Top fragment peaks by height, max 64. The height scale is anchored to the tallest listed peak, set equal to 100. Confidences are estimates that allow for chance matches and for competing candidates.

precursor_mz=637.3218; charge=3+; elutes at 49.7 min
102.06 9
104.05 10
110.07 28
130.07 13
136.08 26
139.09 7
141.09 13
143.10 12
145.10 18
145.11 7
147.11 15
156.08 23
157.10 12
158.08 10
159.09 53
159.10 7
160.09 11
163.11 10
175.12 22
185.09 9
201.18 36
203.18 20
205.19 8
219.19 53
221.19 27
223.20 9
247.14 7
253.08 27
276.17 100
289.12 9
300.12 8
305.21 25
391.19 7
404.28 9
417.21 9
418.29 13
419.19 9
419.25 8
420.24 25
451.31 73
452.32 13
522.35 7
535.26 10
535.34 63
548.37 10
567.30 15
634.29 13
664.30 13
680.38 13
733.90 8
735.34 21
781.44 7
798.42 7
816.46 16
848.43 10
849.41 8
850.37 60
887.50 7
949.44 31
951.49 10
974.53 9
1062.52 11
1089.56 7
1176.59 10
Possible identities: {"[iTRAQ8plex]-DDEADVLLTGWN[Deamidated]TR": "very high"}
Theoretical neutral mass: 1908.9372 Da
Error: +3.3 ppm
Share of listed intensity explained: 33%
Bond coverage: 11 of 13
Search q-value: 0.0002
Precursor neutral mass: 1908.944 Da
Order taken from the database: L8-T9, G10-W11
Marked peaks: y1 +R (175.12); y2 +T (276.17); y3 +N[Deamidated] (391.19); y5 +GW (634.29); y7 +LT (848.43); b1 +[iTRAQ8plex]-D (420.24); b2 +D (535.26); b3 +E (664.30); b4 +A (735.34); b5 +D (850.37); b6 +V (949.44); b7 +L (1062.52); E immonium (102.06); W immonium (159.09)

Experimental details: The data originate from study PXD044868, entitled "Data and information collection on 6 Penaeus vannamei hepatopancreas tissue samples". Taxonomy: Penaeus vannamei. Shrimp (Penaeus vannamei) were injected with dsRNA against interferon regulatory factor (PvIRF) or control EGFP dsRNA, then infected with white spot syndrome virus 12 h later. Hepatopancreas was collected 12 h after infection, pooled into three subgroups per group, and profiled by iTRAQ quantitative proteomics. Experimental condition: material: hepatopancreas; treatment: white spot syndrome virus infection; time: 12 h post infection. Protease for the digest: trypsin. The data come from Q Exactive HF.